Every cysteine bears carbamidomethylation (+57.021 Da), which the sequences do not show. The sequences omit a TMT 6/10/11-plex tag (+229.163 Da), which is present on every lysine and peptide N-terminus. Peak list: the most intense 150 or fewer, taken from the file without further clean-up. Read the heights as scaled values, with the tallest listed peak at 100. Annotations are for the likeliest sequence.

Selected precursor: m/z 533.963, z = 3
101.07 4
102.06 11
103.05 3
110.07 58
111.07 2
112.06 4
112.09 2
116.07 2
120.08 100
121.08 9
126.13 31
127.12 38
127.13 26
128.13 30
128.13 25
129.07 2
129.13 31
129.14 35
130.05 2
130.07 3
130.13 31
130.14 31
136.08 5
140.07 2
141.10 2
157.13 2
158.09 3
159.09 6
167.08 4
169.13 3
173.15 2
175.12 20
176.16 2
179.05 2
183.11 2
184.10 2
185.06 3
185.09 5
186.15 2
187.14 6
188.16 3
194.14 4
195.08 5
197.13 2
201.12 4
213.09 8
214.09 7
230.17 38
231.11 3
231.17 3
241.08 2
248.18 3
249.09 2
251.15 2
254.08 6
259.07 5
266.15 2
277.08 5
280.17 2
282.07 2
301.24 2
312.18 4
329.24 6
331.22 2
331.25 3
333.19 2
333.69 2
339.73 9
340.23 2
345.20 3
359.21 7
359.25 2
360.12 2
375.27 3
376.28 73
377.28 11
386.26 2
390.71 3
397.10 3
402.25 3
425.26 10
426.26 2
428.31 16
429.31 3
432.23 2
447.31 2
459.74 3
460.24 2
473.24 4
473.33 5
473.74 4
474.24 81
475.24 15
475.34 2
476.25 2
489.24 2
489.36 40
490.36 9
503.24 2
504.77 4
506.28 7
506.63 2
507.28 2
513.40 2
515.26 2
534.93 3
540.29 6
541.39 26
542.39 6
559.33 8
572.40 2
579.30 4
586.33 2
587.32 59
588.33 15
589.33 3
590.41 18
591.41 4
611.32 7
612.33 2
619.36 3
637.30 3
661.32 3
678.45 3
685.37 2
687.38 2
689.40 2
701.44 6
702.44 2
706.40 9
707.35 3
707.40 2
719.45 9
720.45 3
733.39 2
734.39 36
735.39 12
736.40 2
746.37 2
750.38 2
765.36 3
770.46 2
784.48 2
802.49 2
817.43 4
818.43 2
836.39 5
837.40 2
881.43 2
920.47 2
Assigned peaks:
376.28 → y1 +K
489.36 → y2 +L
590.41 → y3 +T
719.45 → y4 +E
359.21 → b1 +E
474.24 → b2 +D
587.32 → b3 +I
734.39 → b4 +F
881.43 → b5 +M[Oxidation]
359.25 → y1-17
572.40 → y3-18
701.44 → y4-18
802.49 → y5-64
817.43 → b5-64
331.22 → a1
559.33 → a3
706.40 → a4
249.09 → int(M[Oxidation]E-28)
259.07 → int(M[Oxidation]E-18)
277.08 → int(M[Oxidation]E)
102.06 → imm. E
120.08 → imm. F
230.17 → whole tag
126.13 → reporter
127.12 → reporter
127.13 → reporter
128.13 → reporter
128.13 → reporter
129.13 → reporter
129.14 → reporter
130.13 → reporter
130.14 → reporter
121.08 → imm. F isotope
231.17 → whole tag isotope
377.28 → y1 isotope
475.24 → b2 isotope
476.25 → b2 2nd isotope
490.36 → y2 isotope
588.33 → b3 isotope
589.33 → b3 2nd isotope
591.41 → y3 isotope
702.44 → y4-18 isotope
707.40 → a4 isotope
720.45 → y4 isotope
735.39 → b4 isotope
736.40 → b4 2nd isotope
818.43 → b5-64 isotope
Suggested sequence: EDIFM[Oxidation]ETLK (secure, 99%)
Modifications: oxidation on M5; Bonds covered: 8 of 8; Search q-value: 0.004; Protein match: Zinc-alpha-2-glycoprotein (AZGP1, P25311); Position in protein: 94-102; Order not fixed by the main ion series: none

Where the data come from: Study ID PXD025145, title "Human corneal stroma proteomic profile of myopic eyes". The sample was obtained from Homo sapiens. The digestion used trypsin. Spectra were recorded on Q Exactive using HCD fragmentation.